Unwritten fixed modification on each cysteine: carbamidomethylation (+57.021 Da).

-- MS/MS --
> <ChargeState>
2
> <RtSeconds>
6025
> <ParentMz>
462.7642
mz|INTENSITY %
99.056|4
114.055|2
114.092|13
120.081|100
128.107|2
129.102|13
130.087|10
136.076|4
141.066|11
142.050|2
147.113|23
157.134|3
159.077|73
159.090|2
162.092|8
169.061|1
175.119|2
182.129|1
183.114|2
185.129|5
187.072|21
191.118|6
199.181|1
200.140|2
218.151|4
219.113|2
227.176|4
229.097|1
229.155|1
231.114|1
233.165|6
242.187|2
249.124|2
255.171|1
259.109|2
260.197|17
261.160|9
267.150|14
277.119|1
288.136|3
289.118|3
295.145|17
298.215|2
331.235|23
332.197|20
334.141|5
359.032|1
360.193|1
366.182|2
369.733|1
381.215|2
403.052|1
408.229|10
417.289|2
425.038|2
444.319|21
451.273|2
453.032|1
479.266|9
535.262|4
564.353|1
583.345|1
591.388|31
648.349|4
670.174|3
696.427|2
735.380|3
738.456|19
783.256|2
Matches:
* DAFFIALK	99%
Modifications: none
Monoisotopic mass: 923.5117 Da
Backbone bonds with an ion: 6 of 7
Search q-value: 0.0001
Measured neutral mass: 923.514 Da
Fragment annotation: {"120.08": "imm. F", "129.10": "y1-H2O", "130.09": "y1-NH3", "147.11": "y1", "157.13": "internal IA-CO", "159.08": "a2", "169.06": "b2-H2O", "185.13": "internal IA", "187.07": "b2", "191.12": "internal AF-CO", "219.11": "internal AF", "233.17": "internal FI-CO", "242.19": "y2-H2O", "260.20": "y2", "261.16": "internal FI", "267.15": "internal FF-CO", "295.15": "internal FF", "298.22": "internal IAL", "331.24": "y3", "332.20": "internal FIA", "334.14": "b3", "366.18": "internal AFF", "369.73": "y6²⁺", "408.23": "internal FFI", "444.32": "y4", "479.27": "internal AFFI", "591.39": "y5", "738.46": "y6"}

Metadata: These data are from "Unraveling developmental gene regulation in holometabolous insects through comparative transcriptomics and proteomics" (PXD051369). The sample was obtained from Bombyx mori. Experimental condition: material: whole animal; time: pupa, day 3 post-pupation; stage: pupa. The protease used was trypsin. Peptides were fragmented with HCD and the spectra were recorded on Orbitrap Exploris 480.